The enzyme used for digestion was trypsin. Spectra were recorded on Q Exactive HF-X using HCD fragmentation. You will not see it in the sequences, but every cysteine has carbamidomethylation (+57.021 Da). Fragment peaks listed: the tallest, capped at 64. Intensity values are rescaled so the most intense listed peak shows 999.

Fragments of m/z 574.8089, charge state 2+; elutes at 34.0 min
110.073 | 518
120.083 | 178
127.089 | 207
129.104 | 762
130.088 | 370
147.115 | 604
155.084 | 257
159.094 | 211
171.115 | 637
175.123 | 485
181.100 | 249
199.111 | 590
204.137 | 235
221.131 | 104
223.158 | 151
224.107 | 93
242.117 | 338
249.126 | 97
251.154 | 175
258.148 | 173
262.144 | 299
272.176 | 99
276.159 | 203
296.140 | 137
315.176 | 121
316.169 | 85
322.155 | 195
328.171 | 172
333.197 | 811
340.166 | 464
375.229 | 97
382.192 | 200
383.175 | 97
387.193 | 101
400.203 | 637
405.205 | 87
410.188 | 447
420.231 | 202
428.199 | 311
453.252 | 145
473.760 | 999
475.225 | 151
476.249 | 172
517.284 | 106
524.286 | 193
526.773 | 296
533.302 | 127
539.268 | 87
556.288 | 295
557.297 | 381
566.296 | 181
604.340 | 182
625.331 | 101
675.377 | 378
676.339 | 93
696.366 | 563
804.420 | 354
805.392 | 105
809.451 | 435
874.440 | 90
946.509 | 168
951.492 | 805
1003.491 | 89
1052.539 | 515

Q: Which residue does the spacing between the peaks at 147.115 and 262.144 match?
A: The peaks are 115.029 apart, matching aspartate (D) with residue mass 115.027.

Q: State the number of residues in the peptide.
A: 10 amino acid residues.

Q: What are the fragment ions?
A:
mz,ion
110.07,immonium H
129.10,y1-H2O+
130.09,y1-NH3+
147.12,y1+
262.14,y2+
322.16,b3-H2O+
340.17,b3+
375.23,y3+
453.25,b4+
473.76,y8++
524.29,b5+
566.30,prec-NH3++
625.33,y5+
696.37,y6+
809.45,y7+
946.51,y8+

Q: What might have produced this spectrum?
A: TTHIASYLDK
Estimated confidence: very strong

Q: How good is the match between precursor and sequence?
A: Using the theoretical m/z of 574.8009, one obtains an error of +13.8 ppm.

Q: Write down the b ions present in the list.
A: b3, b4 and b5.

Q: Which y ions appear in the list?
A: y1, y2, y3, y5, y6, y7 and y8.

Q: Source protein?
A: 16S rRNA (cytosine(967)-C(5))-methyltransferase (rsmB, A0AAW8R7F2, Carnobacterium divergens), residues 276 to 285; it is shared, with other genes numbering 1.